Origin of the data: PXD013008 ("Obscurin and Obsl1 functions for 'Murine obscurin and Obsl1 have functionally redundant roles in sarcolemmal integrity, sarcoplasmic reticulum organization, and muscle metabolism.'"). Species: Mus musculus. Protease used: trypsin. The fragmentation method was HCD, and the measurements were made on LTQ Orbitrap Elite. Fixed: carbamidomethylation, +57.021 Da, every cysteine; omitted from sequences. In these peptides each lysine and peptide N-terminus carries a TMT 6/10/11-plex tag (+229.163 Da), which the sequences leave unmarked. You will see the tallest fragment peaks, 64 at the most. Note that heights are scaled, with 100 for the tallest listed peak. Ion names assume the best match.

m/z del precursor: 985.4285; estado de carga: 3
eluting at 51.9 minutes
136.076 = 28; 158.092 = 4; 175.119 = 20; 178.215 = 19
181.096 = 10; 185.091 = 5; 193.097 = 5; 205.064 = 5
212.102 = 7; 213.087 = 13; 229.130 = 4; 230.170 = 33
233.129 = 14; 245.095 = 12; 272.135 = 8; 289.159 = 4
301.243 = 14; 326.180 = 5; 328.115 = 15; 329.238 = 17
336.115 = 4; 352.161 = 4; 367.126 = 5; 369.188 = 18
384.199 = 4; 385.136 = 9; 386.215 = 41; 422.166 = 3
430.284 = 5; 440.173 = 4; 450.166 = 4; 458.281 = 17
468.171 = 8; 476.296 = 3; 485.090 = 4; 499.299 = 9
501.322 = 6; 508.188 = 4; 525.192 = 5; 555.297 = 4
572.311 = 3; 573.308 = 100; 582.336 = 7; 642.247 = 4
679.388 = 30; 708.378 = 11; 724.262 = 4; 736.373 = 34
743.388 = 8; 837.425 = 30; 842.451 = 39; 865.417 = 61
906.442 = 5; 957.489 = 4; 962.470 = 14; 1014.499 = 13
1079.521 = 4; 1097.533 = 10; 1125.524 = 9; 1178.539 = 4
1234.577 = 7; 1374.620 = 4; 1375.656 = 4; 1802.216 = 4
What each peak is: 175.119: y1 +R | 289.159: y2 +N | 386.215: y3 +P | 499.299: y4 +L | 743.388: y6 +PM(+15.99) | 906.442: y7 +Y | 329.238: b1 +V | 458.281: b2 +E | 573.308: b3 +D | 736.373: b4 +Y | 865.417: b5 +E | 962.470: b6 +P | 1125.524: b7 +Y | 158.092: y1-NH3 | 272.135: y2-NH3 | 369.188: y3-NH3 | 582.336: y5-CH4SO | 679.388: y6-CH4SO | 842.451: y7-CH4SO | 1014.499: y9-CH4SO | 555.297: b3-H2O | 301.243: a1 | 430.284: a2 | 708.378: a4 | 837.425: a5 | 1097.533: a7 | 185.091: int. PD-CO | 205.064: int. GM(+15.99) | 212.102: int. PN | 213.087: int. PD | 245.095: int. PM(+15.99) | 328.115: int. PDD | 385.136: int. PDDG | 136.076: imm. Y | 230.170: intact tag
Peptide candidates:
  VEDYEPYPDDGM(+15.99)GYGDYPM(+15.99)LPNR [99%]
Calculated monoisotopic mass: 2953.2625 Da | Precursor mass error: +0.4 ppm | Share of listed intensity explained: 81% | Cleavages seen: 13 of 22 | Neutral mass: 2953.264 Da | Residues whose order the peaks leave open: P8-D16, P18-M19